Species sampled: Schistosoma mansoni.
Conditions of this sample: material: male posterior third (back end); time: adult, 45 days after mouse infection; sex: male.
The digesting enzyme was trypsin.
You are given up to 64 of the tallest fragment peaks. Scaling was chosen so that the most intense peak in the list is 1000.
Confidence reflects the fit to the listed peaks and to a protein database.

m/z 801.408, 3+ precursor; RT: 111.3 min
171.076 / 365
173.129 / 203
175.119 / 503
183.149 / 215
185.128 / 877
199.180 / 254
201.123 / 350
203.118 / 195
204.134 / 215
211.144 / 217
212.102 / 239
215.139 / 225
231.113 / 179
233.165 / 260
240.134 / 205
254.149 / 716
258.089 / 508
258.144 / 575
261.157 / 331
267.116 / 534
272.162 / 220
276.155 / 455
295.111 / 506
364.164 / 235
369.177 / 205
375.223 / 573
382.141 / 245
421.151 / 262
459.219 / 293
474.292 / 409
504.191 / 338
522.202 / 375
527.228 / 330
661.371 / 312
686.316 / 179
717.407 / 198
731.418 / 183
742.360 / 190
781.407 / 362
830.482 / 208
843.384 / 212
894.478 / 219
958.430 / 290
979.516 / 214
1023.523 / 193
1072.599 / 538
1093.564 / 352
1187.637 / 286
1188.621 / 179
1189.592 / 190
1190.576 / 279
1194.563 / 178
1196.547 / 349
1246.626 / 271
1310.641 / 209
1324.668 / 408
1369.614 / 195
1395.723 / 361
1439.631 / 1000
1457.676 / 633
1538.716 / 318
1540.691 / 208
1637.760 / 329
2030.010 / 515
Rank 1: ALSTPC[Carbamidomethyl]YTIAHN[Deamidated]AGVNASVVVEK
Conf.: 0.90
Next best: ALSTPC[Carbamidomethyl]YTIAHNAGVN[Deamidated]ASVVVEK - 0.05
Modifications: carbamidomethylation on C6 and deamidation on N12 | Monoisotopic mass: 2401.1948 Da | Explained intensity: 29% | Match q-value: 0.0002 | Order taken from the database: A1-L2, P5-I9, A10-H11, A13-V19, E22-K23
Annotation (top candidate): y2 (276.155) | y3 (375.223) | y4 (474.292) | y11 (1072.599) | y12 (1187.637) | y14 (1395.723) | y19 (2030.010) | b2 (185.128) | b3 (272.162) | y2-H2O (258.144) | b3-H2O (254.149) | int. PC[Carbamidomethyl]Y (421.151) | int. TPC[Carbamidomethyl]Y (522.202)